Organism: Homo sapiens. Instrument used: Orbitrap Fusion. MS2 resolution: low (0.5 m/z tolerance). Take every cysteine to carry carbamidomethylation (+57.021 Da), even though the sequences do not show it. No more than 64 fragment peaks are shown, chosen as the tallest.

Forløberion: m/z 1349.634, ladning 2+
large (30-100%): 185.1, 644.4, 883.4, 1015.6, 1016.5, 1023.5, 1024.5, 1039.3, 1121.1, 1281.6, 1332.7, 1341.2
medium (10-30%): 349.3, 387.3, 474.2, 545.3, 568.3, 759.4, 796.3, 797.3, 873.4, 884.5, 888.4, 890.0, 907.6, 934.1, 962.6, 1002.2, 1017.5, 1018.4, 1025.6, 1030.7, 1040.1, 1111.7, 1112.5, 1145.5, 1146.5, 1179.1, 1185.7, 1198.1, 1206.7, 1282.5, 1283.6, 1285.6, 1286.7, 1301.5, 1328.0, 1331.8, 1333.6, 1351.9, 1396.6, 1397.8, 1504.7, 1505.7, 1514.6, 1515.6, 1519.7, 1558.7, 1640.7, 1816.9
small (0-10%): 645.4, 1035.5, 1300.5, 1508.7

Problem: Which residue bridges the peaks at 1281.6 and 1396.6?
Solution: Here the gap is 115.0, a match for aspartate (D) with its residue mass of 115.0.

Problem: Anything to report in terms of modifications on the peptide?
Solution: Yes, a heavy SILAC label on K14 and a heavy SILAC label on R24.

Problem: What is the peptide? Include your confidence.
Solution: TGQGDYPLNNELDK[Label:13C(6)15N(2)]EQEDVASTTR[Label:13C(6)15N(4)] - 0.99

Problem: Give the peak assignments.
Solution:
185.1 → y1+
387.3 → y3+
474.2 → y4+
545.3 → y5+
644.4 → y6+
759.4 → y7+
888.4 → y8+
1145.5 → y10+
1281.6 → y11+
1396.6 → y12+
934.1 → y16++
1039.3 → y18++
1206.7 → y21++
1111.7 → y19-H2O++
645.4 → y6+ isotope
1282.5 → y11+ isotope
1397.8 → y12+ isotope